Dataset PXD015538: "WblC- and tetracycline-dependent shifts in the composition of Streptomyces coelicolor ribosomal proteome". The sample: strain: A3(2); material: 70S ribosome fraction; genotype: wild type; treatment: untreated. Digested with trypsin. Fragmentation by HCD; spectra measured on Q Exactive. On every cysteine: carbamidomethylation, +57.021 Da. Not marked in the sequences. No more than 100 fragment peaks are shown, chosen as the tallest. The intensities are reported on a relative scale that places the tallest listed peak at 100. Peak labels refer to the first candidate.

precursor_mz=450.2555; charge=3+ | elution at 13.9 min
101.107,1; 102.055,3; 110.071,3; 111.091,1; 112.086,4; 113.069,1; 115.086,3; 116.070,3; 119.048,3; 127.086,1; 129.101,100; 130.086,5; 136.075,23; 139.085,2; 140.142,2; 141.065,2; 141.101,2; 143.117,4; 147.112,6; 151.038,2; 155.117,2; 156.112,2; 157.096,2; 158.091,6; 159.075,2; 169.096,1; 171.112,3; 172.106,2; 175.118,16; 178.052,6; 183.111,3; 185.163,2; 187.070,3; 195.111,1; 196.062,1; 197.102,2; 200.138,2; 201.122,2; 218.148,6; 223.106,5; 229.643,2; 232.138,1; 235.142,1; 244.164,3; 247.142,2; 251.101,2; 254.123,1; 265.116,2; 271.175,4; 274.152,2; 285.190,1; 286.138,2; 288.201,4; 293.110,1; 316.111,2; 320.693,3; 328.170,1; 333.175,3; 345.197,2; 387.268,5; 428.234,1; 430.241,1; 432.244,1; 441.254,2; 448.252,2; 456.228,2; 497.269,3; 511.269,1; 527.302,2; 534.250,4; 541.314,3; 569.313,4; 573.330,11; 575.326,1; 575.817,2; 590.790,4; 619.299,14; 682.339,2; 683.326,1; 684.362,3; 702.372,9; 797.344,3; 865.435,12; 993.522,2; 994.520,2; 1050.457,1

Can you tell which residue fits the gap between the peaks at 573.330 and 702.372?
The step is 129.042; glutamate (E) has residue mass 129.043 and matches it.

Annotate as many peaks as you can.
- 101.107: K immonium
- 102.055: E immonium
- 112.086: R-NH3 immonium
- 136.075: Y immonium
- 158.091: y_1-NH3
- 175.118: y_1
- 183.111: b_2-NH3
- 200.138: b_2
- 271.175: y_2-NH3
- 285.190: int. KGV
- 286.138: int. GEV
- 288.201: y_2
- 316.111: int. EGE
- 387.268: y_3
- 448.252: int. GVKY
- 497.269: y_8²⁺
- 573.330: y_5
- 684.362: y_6-H2O
- 702.372: y_6
- 865.435: y_7
- 993.522: y_8
- 994.520: y_8 M+1

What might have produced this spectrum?
AKGVKYEGEVIR
Confidence: 0.98
Could also be: none in contention

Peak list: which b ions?
b2.

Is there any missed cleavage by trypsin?
Missed cleavage count: 2; located after K2 and K5.